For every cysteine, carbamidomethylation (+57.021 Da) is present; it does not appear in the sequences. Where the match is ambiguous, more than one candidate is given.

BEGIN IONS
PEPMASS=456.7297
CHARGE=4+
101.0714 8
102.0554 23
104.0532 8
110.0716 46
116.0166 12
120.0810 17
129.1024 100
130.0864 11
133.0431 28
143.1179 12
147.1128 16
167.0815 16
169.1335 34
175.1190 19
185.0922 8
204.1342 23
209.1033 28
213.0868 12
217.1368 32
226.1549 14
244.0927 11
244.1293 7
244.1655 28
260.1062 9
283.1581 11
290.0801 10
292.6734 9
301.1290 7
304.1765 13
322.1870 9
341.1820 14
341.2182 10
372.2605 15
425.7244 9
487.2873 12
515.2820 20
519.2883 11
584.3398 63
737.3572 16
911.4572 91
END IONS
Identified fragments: 147.11 is y1+ +K, 244.17 is y2+ +P, 372.26 is y3+ +K, 487.29 is y4+ +D, 584.34 is y5+ +P, 292.67 is y5++, 209.10 is b2+ +HA, 322.19 is b3+ +L, 283.16 is b5++ +KN[+0.9840], 737.36 is b7+ +GD, 425.72 is b8++ +I, 129.10 is y1-H2O+, 130.09 is y1-NH3+, 226.15 is y2-H2O+, 304.18 is b3-H2O+, 341.18 is internal PDK, 102.06 is imm(E), 110.07 is imm(H), 133.04 is imm(C(cam))
Putative IDs:
1. HALKN[+0.9840]GDICETPDKPK - 98%
Calculated mass: 1822.8883 Da | Share of listed intensity explained: 55% | Backbone bonds with an ion: 10 of 15 | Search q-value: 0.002 | Stretches of unproven order: H1-A2, K4-N5, G6-D7, C9-T11

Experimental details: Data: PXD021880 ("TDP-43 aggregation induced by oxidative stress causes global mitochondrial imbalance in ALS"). This sample is of Mus musculus origin. Proteolytic enzyme: trypsin. The mass spectrometer was Q Exactive HF. Note that fragments of known charge are reported as if singly charged.